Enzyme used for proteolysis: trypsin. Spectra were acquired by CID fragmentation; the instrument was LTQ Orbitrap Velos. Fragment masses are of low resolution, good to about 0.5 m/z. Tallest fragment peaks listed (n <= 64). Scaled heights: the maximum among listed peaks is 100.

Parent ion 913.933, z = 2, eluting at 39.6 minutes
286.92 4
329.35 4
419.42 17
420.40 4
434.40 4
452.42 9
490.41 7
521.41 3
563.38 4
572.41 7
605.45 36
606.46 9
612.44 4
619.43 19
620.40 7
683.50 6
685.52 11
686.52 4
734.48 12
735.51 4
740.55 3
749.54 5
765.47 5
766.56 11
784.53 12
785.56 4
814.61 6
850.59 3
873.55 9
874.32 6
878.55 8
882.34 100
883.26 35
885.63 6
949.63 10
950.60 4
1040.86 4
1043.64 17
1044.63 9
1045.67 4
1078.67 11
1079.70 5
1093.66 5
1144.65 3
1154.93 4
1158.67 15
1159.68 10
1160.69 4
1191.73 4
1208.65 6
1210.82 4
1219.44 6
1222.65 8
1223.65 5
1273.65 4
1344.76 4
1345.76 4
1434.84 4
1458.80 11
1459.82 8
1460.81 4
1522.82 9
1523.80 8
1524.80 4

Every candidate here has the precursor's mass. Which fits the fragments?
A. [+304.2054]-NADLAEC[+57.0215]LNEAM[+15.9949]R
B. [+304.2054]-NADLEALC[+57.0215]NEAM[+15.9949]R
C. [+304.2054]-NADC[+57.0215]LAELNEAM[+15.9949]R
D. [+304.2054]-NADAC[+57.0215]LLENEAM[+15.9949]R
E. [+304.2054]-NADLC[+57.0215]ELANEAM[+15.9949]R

C fits best.

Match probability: 0.99
Annotated peaks:
| m/z | ion |
|---|---|
| 605.45 | b3+ |
| 619.43 | y5-NH3+ |
| 419.42 | b1+ |
| 1078.67 | b7+ |
| 949.63 | b6+ or y8+ |
| 606.46 | b3+ M+1 |
| 1222.65 | y10+ |
| 490.41 | b2+ |
| 620.40 | y5-NH3+ M+1 |
| 765.47 | b4+ |
| 1079.70 | b7+ M+1 |
| 749.54 | y6+ |
| 1223.65 | y10+ M+1 |
| 1191.73 | b8+ |
| 420.40 | b1+ M+1 |
| 1434.84 | b10+ |
| 850.59 | a5+ |